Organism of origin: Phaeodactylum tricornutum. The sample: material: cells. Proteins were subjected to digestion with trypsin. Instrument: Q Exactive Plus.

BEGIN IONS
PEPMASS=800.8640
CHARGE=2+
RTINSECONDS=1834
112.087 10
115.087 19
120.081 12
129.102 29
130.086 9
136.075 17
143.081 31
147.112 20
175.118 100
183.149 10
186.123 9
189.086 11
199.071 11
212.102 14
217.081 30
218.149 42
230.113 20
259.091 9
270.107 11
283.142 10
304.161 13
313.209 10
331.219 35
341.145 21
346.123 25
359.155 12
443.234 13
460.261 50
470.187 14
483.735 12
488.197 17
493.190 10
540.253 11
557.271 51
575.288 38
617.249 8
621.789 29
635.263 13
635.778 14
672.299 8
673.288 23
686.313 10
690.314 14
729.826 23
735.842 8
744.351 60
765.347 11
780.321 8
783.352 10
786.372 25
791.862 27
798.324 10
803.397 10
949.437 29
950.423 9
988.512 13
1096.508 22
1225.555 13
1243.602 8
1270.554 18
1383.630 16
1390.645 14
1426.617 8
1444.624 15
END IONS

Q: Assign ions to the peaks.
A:
y1 +R 175.118
y2 +R 331.219
y3 +E 460.261
y4 +D 575.288
y5 +D 690.314
y6 +I 803.397
y7²⁺ +Y 483.735
y8²⁺ +F 557.271
y9²⁺ +E 621.789
y10²⁺ +E 686.313
y11²⁺ +S 729.826
y12²⁺ +A 765.347
b2 +AA 143.081
b3 +S 230.113
b4 +E 359.155
b5 +E 488.197
b6 +F 635.263
b7 +Y 798.324
b12 1426.617
y2-H2O 313.209
y3-NH3 443.234
y5-H2O 672.299
y5-NH3 673.288
y6-NH3 786.372
y7-NH3 949.437
y8-NH3 1096.508
y9-NH3 1225.555
b3-H2O 212.102
b4-H2O 341.145
b5-H2O 470.187
b6-H2O 617.249
b7-H2O 780.321
a2 115.087
prec-H2O²⁺ 791.862
internal SE-CO 189.086
internal SE-H2O 199.071
internal SE 217.081
internal EE 259.091
internal SEE 346.123
internal SEEF 493.190
imm(R-NH3) 112.087
imm(F) 120.081
imm(Y) 136.075

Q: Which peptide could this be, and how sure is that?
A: AASEEFYIDDERR (99%)

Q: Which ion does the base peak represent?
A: At m/z 175.118 the ion is y1, which denotes the last residue (R), charge 1+.